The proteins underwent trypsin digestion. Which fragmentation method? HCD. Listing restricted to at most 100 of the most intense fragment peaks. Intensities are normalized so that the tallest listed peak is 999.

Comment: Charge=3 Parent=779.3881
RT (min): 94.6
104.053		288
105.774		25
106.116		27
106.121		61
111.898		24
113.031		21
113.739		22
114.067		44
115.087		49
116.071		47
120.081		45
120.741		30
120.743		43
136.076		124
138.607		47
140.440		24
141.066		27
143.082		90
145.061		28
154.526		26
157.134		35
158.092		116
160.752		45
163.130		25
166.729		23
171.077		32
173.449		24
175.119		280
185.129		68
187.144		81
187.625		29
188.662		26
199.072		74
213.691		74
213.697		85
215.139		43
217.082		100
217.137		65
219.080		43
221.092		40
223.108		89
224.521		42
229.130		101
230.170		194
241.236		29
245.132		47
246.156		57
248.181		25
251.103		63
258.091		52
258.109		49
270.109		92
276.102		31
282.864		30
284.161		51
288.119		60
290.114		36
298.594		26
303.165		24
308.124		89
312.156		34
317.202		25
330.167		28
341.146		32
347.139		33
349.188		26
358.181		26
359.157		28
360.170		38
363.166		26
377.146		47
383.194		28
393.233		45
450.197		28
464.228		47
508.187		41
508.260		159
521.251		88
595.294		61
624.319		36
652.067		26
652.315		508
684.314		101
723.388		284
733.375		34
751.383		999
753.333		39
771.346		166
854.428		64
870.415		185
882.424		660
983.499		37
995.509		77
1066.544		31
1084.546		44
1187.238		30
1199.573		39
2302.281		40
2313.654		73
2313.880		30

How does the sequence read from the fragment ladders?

With m/z 779.3881 and charge 3+, the precursor has a neutral mass of 2335.142 Da.

y ladder from the C-terminus, baseline water + proton = 19.018:
y1 175.119: +156.101 = R
y2 246.156: +71.037 = A
y4 464.228: +218.072 = a gap that may be A + M(+15.99), or M + S (this step gives no order)
y5 521.251: +57.023 = G
y6 684.314: +163.063 = Y
y7 771.346: +87.032 = S
y8 870.415: +99.069 = V
y9 983.499: +113.084 = L/I
y10 1084.546: +101.047 = T
y11 1199.573: +115.027 = D
Remaining mass between the last y ion and MH+: 1136.58 = a gap, not read here

b series | from N-terminus | start H+ (1.007):
b1 393.233: +392.226 = Y with the terminal +229.16
b2 508.260: +115.027 = D
b3 595.294: +87.034 = S
b4 652.315: +57.021 = G
b5 751.383: +99.068 = V
b6 882.424: +131.041 = M
b7 995.509: +113.085 = L/I
b8 1066.544: +71.035 = A

Between the cleavages of b 1066.544 and y 1199.573, by the precursor mass: 71.04 = A

Sequence with mass gaps: [+229.1629]-YDSGVMLAADTLVSYG{218.072}AR. L is written for L/I.

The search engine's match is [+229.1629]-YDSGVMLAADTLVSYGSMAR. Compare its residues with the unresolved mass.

SM weighs 218.073, for the gap of 218.072.
The whole peptide comes to 2335.139 Da, against 2335.142 measured.

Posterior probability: 0.99
Peak identities:
751.383  b5
882.424  b6
652.315  b4
104.053  immonium M
723.388  a5
175.119  y1
230.170  tag ion
870.415  y8
771.346  y7
508.260  b2
136.076  immonium Y
158.092  y1-17
229.130  y2-17
684.314  y6
217.082  internal DT
270.109  internal ADT-18
143.082  internal AA
308.124  internal SYG
223.108  internal SY-28
521.251  y5
187.144  internal TL-28
995.509  b7
199.072  internal DT-18
185.129  internal LA
217.137  internal ML-28
854.428  a6
251.103  internal SY
595.294  b3
288.119  internal ADT
246.156  y2
258.091  internal GSM-18
115.087  internal AA-28
258.109  internal AAD
464.228  y4
245.132  internal ML
393.233  b1
1084.546  y10
215.139  internal TL
219.080  internal SM
221.092  internal YG
1199.573  y11
753.333  y7-18
360.170  y3-17
983.499  y9
624.319  a4
290.114  internal SYG-18
157.134  internal LA-28
733.375  b5-18
312.156  internal DTL-18
347.139  internal GSMA
1066.544  b8
276.102  internal GSM
359.157  internal DSGV
330.167  internal DTL
145.061  internal SG